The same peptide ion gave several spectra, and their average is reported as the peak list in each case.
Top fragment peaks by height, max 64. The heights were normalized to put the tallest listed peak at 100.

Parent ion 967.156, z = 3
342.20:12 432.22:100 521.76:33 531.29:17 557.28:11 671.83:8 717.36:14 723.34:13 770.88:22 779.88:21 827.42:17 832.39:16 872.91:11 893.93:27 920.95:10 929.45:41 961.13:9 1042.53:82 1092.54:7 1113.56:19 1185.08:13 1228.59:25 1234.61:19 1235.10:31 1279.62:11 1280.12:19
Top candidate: EVIPLRPTYETDGSLDAPLDWVPGMK - 0.90
Modified residues: none | Calculated monoisotopic mass: 2898.4473 Da | Intensity explained: 94% | Cleavages seen: 9 of 25 | Residues the ladder does not order: E1-I3, P4-S14, P18-L19, P23-K26
Annotation:
m/z 432.22: y4+
m/z 531.29: y5+
m/z 717.36: y6+
m/z 832.39: y7+
m/z 1042.53: y9+
m/z 521.76: y9++
m/z 1113.56: y10+
m/z 557.28: y10++
m/z 1228.59: y11+
m/z 1279.62: y23++
m/z 342.20: b3+
m/z 779.88: b14++
m/z 893.93: b16++
m/z 929.45: b17++
m/z 1185.08: b21++
m/z 1234.61: b22++
m/z 770.88: b14-H2O++
m/z 827.42: b15-H2O++
m/z 920.95: b17-NH3++
m/z 961.13: precursor-H2O+++
m/z 1235.10: b22++ isotope
m/z 1280.12: y23++ isotope

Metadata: The sample analysed here came from Zea mays. Fragmented using CID.